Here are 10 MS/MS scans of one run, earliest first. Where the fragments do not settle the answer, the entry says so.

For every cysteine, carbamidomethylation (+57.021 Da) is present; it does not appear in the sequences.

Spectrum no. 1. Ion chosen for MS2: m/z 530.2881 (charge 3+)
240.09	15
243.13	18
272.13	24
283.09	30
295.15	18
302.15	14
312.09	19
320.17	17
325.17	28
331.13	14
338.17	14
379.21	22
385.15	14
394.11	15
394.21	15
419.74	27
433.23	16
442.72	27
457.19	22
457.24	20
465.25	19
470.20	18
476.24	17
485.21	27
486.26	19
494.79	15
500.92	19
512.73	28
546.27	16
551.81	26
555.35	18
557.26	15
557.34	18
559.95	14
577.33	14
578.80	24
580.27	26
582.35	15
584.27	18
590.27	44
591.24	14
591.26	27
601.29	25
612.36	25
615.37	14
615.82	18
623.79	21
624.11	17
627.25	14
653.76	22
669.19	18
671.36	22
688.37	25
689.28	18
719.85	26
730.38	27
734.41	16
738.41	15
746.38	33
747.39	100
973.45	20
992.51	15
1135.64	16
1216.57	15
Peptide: (carb)-LGKDSGLKPFEQVK - speculative; LGKDSGLK(carb)PFEQVK - speculative; LGK(carb)DSGLKPFEQVK - speculative
Localization is not certain.
Ion assignments (best match): {"747.39": "y6", "688.37": "y12^2", "601.29": "b6", "457.24": "b4", "615.82": "y11-NH3^2", "494.79": "y8^2"}

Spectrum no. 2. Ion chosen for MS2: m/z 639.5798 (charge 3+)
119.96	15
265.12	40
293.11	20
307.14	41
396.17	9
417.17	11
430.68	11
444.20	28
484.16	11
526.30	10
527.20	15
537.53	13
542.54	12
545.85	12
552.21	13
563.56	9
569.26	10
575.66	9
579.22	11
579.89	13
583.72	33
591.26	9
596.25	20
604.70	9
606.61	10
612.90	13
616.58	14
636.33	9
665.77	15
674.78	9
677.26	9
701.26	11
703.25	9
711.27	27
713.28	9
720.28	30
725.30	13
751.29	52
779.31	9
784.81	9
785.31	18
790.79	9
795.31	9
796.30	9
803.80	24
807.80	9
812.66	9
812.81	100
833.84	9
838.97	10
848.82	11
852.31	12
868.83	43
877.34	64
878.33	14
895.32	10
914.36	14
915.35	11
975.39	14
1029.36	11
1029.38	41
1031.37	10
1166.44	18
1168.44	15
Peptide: YEGQSWHDYCFHCK - firm
Modifications: only the fixed ones
Molecular formula: C85H109N23O25S2
Calculated mass: 1915.7406 Da
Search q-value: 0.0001
Ion assignments: {"812.81": "y12^2", "877.34": "y13^2", "751.29": "b6", "868.83": "y13-NH3^2", "1029.38": "y7", "307.14": "y2", "265.12": "a2", "583.72": "b9^2", "720.28": "y10^2", "444.20": "y3", "711.27": "y10-H2O^2", "803.80": "y12-H2O^2", "293.11": "b2", "1166.44": "b9", "914.36": "y6", "591.26": "y4"}

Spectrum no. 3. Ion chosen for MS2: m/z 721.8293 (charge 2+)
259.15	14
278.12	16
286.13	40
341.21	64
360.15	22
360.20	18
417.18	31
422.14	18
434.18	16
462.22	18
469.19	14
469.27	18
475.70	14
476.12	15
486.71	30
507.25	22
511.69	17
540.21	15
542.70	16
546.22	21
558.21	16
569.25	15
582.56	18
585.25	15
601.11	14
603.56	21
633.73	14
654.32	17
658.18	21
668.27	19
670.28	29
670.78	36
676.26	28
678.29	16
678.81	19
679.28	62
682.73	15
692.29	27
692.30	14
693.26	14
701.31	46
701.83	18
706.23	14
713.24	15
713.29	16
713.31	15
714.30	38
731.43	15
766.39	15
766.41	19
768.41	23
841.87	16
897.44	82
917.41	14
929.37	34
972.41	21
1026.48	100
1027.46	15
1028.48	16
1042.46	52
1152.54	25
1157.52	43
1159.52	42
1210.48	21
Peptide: DAVMEMN(-nh3)SIQPPK - fair
Ion assignments: {"1026.48": "y9", "897.44": "y8", "341.21": "y3", "1157.52": "y10", "286.13": "b3", "417.18": "b4", "360.15": "int. VME", "546.22": "b5", "469.27": "y4", "766.39": "y7", "713.31": "precursor-NH3^2"}

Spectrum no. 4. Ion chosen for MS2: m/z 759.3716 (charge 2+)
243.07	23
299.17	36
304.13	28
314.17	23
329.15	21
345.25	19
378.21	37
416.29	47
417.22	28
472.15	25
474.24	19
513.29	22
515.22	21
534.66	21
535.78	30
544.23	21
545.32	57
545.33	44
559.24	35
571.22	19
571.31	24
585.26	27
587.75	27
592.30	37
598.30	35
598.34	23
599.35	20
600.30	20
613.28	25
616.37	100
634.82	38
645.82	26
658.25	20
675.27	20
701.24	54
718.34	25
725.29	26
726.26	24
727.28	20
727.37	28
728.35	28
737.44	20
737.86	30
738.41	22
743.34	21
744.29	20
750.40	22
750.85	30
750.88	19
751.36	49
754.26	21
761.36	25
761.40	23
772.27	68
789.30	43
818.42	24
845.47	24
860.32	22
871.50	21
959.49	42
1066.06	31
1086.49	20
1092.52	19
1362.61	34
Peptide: LANYN(-nh3)DDLAEAVVK - fair
Ion assignments: {"616.37": "y6", "772.27": "b7-NH3", "751.36": "precursor-NH3^2 isotope", "416.29": "y4", "545.33": "y5", "789.30": "b7", "959.49": "y9", "299.17": "b3", "750.85": "precursor-NH3^2", "314.17": "int. LAE", "345.25": "y3"}

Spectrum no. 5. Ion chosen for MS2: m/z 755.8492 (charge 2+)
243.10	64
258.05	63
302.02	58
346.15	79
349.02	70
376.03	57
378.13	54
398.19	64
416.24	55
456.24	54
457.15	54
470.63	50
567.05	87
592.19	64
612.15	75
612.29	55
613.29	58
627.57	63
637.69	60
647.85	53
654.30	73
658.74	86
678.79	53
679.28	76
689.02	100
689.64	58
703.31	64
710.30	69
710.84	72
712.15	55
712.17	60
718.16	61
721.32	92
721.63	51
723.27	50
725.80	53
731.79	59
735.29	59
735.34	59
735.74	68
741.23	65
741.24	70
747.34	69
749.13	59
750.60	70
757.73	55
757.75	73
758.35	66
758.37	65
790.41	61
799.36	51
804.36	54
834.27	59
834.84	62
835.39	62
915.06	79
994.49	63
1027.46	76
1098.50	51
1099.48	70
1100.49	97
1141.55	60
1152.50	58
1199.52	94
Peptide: ANQVASDMMVSVMK - tentative
Ion assignments: {"1027.46": "y9", "654.30": "y12-H2O^2", "747.34": "precursor-NH3^2", "1098.50": "y10"}

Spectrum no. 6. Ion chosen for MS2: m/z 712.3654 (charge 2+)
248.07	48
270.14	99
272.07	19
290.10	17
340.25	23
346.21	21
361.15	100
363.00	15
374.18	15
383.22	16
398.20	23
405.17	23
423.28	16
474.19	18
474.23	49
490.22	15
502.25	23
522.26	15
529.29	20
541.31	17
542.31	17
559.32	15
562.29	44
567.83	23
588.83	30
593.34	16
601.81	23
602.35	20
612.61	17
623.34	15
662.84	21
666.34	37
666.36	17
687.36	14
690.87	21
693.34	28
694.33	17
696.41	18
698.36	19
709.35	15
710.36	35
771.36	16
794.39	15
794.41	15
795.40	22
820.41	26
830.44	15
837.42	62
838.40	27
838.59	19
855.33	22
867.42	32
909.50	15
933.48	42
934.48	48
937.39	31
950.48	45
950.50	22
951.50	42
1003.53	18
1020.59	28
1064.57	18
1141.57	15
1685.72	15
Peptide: SCLLLQFTDK(carb)R - good
Modifications: carbamylation on K10
Molecular formula: C61H102N18O19S
Calculated mass: 1422.7289 Da
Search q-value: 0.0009
Ion assignments: {"361.15": "b3", "837.42": "y6", "474.23": "b4", "934.48": "y7-NH3 isotope", "248.07": "b2", "562.29": "y4", "933.48": "y7-NH3", "588.83": "y9^2", "820.41": "y6-NH3", "340.25": "int. LLL", "950.50": "y7", "346.21": "y2", "698.36": "b6-NH3", "709.35": "y5"}

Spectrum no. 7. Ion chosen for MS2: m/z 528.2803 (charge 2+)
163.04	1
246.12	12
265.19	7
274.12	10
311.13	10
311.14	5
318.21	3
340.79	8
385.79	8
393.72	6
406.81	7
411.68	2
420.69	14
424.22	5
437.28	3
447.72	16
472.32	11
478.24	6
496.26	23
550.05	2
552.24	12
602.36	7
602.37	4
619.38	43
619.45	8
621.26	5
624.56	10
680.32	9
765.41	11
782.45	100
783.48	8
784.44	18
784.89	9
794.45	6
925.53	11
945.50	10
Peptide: SWYFLLAR - tentative
Ion assignments: {"782.45": "y6", "619.38": "y5", "246.12": "a2", "472.32": "y4", "274.12": "b2", "602.36": "y5-NH3", "311.14": "int. YF"}

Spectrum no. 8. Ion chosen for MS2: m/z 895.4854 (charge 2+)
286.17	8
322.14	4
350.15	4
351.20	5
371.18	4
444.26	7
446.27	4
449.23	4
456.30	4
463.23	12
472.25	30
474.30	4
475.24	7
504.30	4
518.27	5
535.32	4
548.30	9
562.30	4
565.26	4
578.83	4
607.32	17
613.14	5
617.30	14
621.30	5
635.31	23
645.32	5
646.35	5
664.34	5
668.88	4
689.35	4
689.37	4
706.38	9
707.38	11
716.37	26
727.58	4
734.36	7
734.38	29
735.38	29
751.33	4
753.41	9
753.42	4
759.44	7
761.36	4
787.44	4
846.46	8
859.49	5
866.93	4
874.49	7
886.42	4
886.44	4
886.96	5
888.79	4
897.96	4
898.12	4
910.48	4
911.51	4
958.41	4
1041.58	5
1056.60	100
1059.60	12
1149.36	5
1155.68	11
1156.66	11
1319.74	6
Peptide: ATLWYVPLSLK(carb)NVDK - good
Modifications: carbamylation on K11
Molecular formula: C84H132N20O23
Calculated mass: 1788.9774 Da
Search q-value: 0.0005
Ion assignments: {"1056.60": "y9", "472.25": "b4", "734.38": "b6", "716.37": "b6-H2O", "635.31": "b5", "607.32": "a5", "617.30": "b5-H2O", "463.23": "int. LWY", "1155.68": "y10", "706.38": "b12-H2O^2", "286.17": "b3", "846.46": "y7", "475.24": "y4", "759.44": "y6", "444.26": "a4", "886.96": "precursor-NH3^2", "646.35": "y5", "350.15": "int. WY", "562.30": "int. LWYV"}

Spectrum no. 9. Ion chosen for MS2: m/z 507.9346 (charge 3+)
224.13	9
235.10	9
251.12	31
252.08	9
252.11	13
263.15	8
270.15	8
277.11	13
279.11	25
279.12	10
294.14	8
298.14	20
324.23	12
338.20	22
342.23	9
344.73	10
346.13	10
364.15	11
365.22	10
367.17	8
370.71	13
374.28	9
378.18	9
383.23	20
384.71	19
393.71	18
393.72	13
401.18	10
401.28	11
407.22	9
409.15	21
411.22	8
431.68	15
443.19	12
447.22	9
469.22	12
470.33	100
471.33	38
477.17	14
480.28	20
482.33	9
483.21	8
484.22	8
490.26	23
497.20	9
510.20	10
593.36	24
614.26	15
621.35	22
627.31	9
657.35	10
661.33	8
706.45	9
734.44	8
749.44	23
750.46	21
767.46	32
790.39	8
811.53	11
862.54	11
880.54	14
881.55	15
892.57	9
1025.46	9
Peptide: MFESFIES(-h2o)VPLLK - speculative; MFESFIE(-h2o)SVPLLK - speculative
Localization is not certain.
Ion assignments (best match): {"470.33": "y4", "767.46": "y7", "251.12": "a2", "749.44": "y7-H2O", "881.55": "y8 isotope", "880.54": "y8", "477.17": "b4-H2O", "324.23": "int. PLL", "862.54": "y8-H2O", "364.15": "int. FES", "279.12": "b2"}

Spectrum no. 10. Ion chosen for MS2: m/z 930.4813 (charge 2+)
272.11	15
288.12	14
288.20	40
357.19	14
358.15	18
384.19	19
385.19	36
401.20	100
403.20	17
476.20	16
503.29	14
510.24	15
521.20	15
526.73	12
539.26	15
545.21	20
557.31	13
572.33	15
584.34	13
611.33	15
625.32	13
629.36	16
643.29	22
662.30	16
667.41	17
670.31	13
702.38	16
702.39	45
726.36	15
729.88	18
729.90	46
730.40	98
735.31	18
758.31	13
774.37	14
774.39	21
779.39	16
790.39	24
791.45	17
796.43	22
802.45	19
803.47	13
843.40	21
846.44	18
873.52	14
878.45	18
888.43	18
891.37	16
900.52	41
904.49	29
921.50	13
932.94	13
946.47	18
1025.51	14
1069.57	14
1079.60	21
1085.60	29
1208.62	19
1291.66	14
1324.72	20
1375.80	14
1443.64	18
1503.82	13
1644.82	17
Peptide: unidentified

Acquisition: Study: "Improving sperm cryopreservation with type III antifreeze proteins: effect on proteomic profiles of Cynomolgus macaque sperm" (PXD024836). The study asks how antifreeze protein III (AFP III) protects cynomolgus macaque sperm during cryopreservation. Sperm proteomes of three groups were compared: fresh sperm, sperm frozen-thawed without AFP III, and sperm frozen-thawed with 0.1 µg/ml AFP III. Washed sperm were sonicated in lysis buffer, and protein was quantified by BCA and digested with trypsin. Peptides were separated on a 25 cm C18 column with a nanoElute UHPLC and analysed label-free on a timsTOF Pro in PASEF mode. The sample: organism: Macaca fascicularis; material: sperm. Digest: trypsin. Instrument of acquisition: timsTOF Pro.